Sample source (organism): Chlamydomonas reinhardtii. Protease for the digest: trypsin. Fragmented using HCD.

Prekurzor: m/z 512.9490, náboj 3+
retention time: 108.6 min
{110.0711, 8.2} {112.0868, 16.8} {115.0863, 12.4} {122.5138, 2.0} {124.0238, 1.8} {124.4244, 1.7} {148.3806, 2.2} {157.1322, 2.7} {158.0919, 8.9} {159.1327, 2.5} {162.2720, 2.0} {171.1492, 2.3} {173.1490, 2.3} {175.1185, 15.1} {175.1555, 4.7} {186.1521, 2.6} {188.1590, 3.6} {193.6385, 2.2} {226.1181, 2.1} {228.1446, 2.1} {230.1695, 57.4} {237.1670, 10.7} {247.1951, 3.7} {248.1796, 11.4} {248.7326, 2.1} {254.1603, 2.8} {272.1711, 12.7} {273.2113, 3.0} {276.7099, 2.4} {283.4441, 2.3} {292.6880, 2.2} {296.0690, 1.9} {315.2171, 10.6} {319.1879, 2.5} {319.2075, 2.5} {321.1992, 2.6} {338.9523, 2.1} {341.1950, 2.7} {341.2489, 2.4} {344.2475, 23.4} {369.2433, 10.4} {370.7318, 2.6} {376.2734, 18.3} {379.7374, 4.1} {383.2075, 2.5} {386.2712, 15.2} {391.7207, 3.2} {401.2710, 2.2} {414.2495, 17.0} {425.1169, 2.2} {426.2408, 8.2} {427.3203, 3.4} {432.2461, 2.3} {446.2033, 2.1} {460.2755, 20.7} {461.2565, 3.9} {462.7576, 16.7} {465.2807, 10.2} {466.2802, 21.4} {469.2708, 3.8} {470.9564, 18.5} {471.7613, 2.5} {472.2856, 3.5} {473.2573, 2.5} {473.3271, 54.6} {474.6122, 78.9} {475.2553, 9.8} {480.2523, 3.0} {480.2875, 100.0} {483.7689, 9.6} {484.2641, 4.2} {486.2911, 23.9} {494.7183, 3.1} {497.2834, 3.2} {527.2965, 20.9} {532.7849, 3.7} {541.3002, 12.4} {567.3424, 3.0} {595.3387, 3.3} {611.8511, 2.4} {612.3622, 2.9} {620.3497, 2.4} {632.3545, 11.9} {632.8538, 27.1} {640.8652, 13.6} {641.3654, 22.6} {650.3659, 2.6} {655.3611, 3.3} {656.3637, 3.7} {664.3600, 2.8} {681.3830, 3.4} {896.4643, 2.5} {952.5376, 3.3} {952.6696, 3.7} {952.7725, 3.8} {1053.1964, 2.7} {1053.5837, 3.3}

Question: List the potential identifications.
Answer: [+229.1629]-RPES[+79.9663]ERPK[+229.1629] - 99%

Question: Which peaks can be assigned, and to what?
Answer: 112.0868 R-NH3 immonium, 193.6385 b1++, 230.1695 whole tag, 237.1670 y2++, 315.2171 y3++, 341.1950 b4-H3PO4++, 370.7318 y4-H2O++, 376.2734 y1, 379.7374 y4++, 386.2712 b1, 414.2495 y5-H3PO4++, 473.3271 y2, 480.2875 p-H3PO4+++, 483.7689 b6-H3PO4++, 527.2965 y7-H3PO4++, 595.3387 b3-NH3, 612.3622 b3, 681.3830 b4-H3PO4, 1053.5837 y7-H3PO4